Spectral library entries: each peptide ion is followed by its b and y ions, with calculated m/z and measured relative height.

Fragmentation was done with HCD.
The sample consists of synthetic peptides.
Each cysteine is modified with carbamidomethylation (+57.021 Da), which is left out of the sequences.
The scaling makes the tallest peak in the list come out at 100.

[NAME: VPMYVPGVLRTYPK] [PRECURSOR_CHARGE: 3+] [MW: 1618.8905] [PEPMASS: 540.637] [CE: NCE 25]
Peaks
[197.128,18] (b2)
[244.166,4] (y2)
[491.232,7] (b4)
[508.277,100] (y4)
[515.806,46] (y9++)
[565.340,21] (y10++)
[646.872,54] (y11++)
[688.873,4] (b12++)
[712.392,71] (y12++)
[760.918,36] (y13++)
[1030.604,14] (y9)
END

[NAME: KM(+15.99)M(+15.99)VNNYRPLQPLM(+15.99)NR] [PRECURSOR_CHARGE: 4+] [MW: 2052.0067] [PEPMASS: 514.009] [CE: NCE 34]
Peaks
[175.119,22] (y1)
[212.090,3] (b3++)
[276.138,6] (b2)
[289.162,10] (y2)
[318.646,4] (b5++)
[323.671,44] (y5++)
[357.169,5] (b8+++)
[375.667,4] (b6++)
[423.173,12] (b3)
[436.197,54] (y3)
[522.241,9] (b4)
[535.250,22] (b8++)
[549.281,20] (y4)
[570.819,5] (y9++)
[583.776,6] (b9++)
[636.284,3] (b5)
[640.318,68] (b10++)
[646.334,100] (y5)
[652.351,8] (y10++)
[704.347,28] (b11++)
[709.372,8] (y11++)
[750.327,3] (b6)
[766.394,2] (y12++)
END

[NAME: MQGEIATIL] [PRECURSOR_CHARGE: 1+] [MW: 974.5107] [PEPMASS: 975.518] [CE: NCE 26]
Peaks
[245.186,3] (y2)
[260.106,47] (b2)
[317.128,10] (b3)
[446.170,95] (b4)
[530.355,9] (y5)
[559.254,79] (b5)
[630.292,66] (b6)
[731.339,100] (b7)
[844.423,83] (b8)
END

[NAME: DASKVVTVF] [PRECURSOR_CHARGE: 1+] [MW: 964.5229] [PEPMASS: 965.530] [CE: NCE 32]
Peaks
[187.071,6] (b2)
[274.103,9] (b3)
[402.198,31] (b4)
[501.267,100] (b5)
[600.335,56] (b6)
[701.383,27] (b7)
[800.451,15] (b8)
END

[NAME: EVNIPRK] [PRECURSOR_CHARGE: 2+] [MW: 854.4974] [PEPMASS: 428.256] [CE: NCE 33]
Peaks
[147.113,17] (y1)
[229.118,11] (b2)
[303.214,3] (y2)
[314.200,5] (y5++)
[343.161,7] (b3)
[363.735,5] (y6++)
[400.267,100] (y3)
[513.351,22] (y4)
[627.394,86] (y5)
[709.399,4] (b6)
[726.462,5] (y6)
END

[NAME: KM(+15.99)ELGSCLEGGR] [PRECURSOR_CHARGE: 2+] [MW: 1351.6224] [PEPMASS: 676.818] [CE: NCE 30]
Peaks
[175.119,11] (y1)
[276.138,14] (b2)
[289.162,26] (y3)
[405.180,5] (b3)
[418.204,12] (y4)
[531.289,4] (y5)
[612.771,15] (y11++)
[691.319,11] (y6)
[778.351,24] (y7)
[835.373,100] (y8)
[948.457,51] (y9)
[1064.475,3] (b9)
[1077.499,94] (y10)
[1224.535,40] (y11)
END

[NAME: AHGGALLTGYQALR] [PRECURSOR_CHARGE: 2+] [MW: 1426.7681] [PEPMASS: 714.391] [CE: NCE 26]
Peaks
[175.119,4] (y1)
[209.103,74] (b2)
[266.125,13] (b3)
[288.203,1] (y2)
[323.146,7] (b4)
[359.240,3] (y3)
[394.183,19] (b5)
[487.299,3] (y4)
[507.267,22] (b6)
[620.352,18] (b7)
[650.362,3] (y5)
[678.873,43] (y13++)
[707.383,19] (y6)
[721.399,10] (b8)
[808.431,32] (y7)
[921.515,29] (y8)
[941.484,3] (b10)
[1034.599,22] (y9)
[1069.542,1] (b11)
[1105.636,6] (y10)
[1140.580,2] (b12)
[1162.658,16] (y11)
[1219.679,100] (y12)
[1253.664,2] (b13)
END

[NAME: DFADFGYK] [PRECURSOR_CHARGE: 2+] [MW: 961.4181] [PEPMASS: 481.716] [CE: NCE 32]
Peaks
[147.113,13] (y1)
[263.103,29] (b2)
[310.176,16] (y2)
[334.140,5] (b3)
[367.198,21] (y3)
[424.203,2] (y7++)
[514.266,56] (y4)
[629.293,34] (y5)
[700.330,100] (y6)
[847.398,2] (y7)
END

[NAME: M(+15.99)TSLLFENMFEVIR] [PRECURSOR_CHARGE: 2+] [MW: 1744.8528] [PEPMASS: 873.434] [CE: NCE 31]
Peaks
[175.119,11] (y1)
[249.090,76] (b2)
[288.203,8] (y2)
[336.122,14] (b3)
[387.271,6] (y3)
[449.206,20] (b4)
[516.314,8] (y4)
[663.382,10] (y5)
[794.423,15] (y6)
[908.466,32] (y7)
[1037.508,55] (y8)
[1184.577,100] (y9)
[1297.661,64] (y10)
[1410.745,20] (y11)
[1497.777,27] (y12)
END

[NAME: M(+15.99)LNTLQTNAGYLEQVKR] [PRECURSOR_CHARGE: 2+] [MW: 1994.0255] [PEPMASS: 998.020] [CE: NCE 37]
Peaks
[175.119,70] (y1)
[261.127,94] (b2)
[303.214,25] (y2)
[375.170,42] (b3)
[402.282,15] (y3)
[476.217,35] (b4)
[530.341,46] (y4)
[589.301,8] (b5)
[639.844,3] (y11++)
[659.383,28] (y5)
[772.468,32] (y6)
[935.531,17] (y7)
[992.552,68] (y8)
[1003.488,2] (b9)
[1063.589,49] (y9)
[1177.632,55] (y10)
[1278.680,100] (y11)
[1406.739,73] (y12)
[1519.823,28] (y13)
[1620.870,16] (y14)
[1734.913,7] (y15)
END

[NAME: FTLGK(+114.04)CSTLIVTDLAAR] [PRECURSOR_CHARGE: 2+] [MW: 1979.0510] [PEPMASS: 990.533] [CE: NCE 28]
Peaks
[175.119,11] (y1)
[246.156,11] (y2)
[249.123,6] (b2)
[317.193,18] (y3)
[430.277,23] (y4)
[545.304,13] (y5)
[646.352,44] (y6)
[661.367,44] (b5)
[745.420,72] (y7)
[781.422,23] (y13++)
[809.933,44] (y14++)
[821.397,21] (b6)
[858.504,55] (y8)
[866.475,44] (y15++)
[908.429,6] (b7)
[916.999,8] (y16++)
[971.588,32] (y9)
[1009.477,7] (b8)
[1072.636,27] (y10)
[1122.561,18] (b9)
[1159.668,54] (y11)
[1235.645,18] (b10)
[1319.699,100] (y12)
[1334.714,13] (b11)
[1561.837,6] (y13)
[1618.858,12] (y14)
END

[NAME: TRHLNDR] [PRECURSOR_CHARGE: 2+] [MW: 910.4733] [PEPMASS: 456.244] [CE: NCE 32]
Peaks
[175.119,100] (y1)
[258.156,16] (b2)
[290.146,3] (y2)
[311.675,5] (b5++)
[327.670,32] (y5++)
[369.188,7] (b6++)
[395.215,10] (b3)
[404.189,13] (y3)
[405.720,8] (y6++)
[508.299,9] (b4)
[517.273,22] (y4)
[622.342,9] (b5)
[654.332,60] (y5)
[737.369,58] (b6)
END